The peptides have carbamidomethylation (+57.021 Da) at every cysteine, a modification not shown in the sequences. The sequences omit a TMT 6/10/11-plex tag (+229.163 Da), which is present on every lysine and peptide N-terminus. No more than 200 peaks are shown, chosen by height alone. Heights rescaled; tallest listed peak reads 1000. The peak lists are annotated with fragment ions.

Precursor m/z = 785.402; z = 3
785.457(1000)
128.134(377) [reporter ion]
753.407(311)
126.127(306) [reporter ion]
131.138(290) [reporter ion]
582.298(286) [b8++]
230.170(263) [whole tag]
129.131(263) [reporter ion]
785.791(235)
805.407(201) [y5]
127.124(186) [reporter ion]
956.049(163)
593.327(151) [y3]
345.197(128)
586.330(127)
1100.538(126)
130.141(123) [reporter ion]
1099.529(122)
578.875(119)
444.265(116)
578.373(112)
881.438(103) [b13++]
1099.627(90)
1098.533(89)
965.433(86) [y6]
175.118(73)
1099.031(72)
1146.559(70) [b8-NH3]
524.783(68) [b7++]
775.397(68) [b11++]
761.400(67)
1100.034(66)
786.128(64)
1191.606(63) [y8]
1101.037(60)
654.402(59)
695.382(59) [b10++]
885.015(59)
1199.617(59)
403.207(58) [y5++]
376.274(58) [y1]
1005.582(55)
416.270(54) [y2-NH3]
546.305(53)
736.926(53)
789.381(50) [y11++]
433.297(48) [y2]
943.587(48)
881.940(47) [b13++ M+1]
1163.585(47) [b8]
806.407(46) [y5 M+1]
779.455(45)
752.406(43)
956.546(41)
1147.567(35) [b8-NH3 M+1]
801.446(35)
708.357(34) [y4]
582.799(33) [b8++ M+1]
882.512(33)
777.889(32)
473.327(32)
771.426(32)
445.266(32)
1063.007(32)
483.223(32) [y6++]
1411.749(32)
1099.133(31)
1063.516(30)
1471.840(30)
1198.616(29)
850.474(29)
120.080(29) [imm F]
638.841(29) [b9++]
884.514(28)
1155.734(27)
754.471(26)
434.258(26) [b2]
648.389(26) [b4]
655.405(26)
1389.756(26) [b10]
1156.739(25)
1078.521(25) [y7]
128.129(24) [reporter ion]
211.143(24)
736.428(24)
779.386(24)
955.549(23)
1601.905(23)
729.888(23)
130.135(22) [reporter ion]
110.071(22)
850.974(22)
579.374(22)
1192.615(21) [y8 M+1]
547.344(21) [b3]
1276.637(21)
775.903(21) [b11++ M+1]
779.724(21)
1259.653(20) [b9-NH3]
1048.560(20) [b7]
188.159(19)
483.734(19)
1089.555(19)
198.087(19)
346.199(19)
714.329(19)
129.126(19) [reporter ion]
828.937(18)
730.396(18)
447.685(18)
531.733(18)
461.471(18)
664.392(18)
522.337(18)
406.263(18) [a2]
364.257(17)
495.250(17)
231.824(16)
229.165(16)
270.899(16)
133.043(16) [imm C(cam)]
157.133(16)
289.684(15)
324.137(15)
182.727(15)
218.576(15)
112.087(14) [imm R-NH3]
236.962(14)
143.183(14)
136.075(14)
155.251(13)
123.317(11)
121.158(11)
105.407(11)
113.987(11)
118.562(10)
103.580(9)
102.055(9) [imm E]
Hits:
- GFLTERDDILCPDCGK - 99%
Mods: only the fixed ones
Molecular formula: C95[13C]8H166N24[15N]2O32S2
Bond coverage: 13 of 15
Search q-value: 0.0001
Observed mass: 2353.184 Da
Residues the ladder does not order: G1-F2, R6-D7

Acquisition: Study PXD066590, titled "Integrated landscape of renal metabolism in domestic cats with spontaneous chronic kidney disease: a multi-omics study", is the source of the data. Organism(s): Felis catus. Conditions of this sample: material: kidney medulla. The protein sample was treated with trypsin for digestion. The mass spectrometer used for acquisition was Orbitrap Fusion Lumos.